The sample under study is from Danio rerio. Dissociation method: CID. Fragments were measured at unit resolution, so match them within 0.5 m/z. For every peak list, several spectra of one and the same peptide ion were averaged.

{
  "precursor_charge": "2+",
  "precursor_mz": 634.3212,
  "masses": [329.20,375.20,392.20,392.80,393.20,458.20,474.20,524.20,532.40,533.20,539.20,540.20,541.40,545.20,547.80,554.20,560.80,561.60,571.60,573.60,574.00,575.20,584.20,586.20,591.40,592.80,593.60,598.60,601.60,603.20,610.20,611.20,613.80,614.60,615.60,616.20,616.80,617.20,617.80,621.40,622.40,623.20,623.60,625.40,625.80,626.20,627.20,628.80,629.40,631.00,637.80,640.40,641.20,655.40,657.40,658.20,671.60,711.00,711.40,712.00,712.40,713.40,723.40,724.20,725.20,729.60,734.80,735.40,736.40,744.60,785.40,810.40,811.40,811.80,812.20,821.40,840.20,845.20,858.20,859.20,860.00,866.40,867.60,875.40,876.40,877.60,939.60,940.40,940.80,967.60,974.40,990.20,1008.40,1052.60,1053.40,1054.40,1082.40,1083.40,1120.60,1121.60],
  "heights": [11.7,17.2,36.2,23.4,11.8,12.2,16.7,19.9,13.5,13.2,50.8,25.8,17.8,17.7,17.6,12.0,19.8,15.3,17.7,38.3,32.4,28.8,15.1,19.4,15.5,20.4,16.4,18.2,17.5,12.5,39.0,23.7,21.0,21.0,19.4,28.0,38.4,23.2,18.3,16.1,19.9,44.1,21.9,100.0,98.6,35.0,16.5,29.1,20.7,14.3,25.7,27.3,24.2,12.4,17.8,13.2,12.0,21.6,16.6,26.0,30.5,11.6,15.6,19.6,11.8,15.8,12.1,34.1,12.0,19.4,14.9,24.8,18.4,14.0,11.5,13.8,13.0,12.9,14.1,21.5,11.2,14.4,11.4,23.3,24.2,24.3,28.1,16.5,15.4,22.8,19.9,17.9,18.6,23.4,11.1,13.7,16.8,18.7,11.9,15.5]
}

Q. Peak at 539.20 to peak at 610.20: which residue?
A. The spacing of 71.00 matches alanine (A), whose residue mass is 71.04.

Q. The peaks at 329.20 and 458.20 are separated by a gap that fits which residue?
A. The match is glutamate (E): gap 129.00, residue mass 129.04.

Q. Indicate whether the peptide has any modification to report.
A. No modification to report.

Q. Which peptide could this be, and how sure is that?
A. NTLESLAFNMK
Estimated probability: 99%
Not ruled out: none found

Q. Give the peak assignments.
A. 329.20 b3 | 392.20 y3 | 458.20 b4 | 539.20 y4 | 545.20 b5 | 610.20 y5 | 625.40 precursor-H2O++ | 723.40 y6 | 810.40 y7 | 876.40 b8 | 1052.60 y9 | 1053.40 y9 isotope | 1121.60 b10

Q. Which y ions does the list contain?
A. y3, y4, y5, y6, y7 and y9.

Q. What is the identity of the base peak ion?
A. Assignment for m/z 625.40: precursor-H2O++, i.e. the whole peptide after loss of water.